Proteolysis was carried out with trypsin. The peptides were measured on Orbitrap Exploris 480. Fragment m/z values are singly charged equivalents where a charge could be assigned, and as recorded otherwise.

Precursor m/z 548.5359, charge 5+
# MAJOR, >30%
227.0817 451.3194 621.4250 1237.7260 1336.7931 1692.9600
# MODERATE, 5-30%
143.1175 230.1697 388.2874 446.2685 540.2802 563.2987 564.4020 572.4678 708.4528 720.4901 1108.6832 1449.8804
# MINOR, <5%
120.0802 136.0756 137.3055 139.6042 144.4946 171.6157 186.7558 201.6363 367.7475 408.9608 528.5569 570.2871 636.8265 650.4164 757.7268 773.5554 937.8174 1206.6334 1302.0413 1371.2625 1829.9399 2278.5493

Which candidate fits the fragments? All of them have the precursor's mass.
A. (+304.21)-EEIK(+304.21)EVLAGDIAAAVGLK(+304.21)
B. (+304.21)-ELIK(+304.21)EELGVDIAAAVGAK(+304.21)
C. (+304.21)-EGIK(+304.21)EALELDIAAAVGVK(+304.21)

The answer is A.

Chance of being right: 99%
What each peak is: 451.3194 y1 | 563.2987 b2 | 564.4020 y2 | 621.4250 y3 | 720.4901 y4 | 1108.6832 b4 | 1237.7260 b5 | 1336.7931 b6 | 1449.8804 b7 | 1692.9600 b10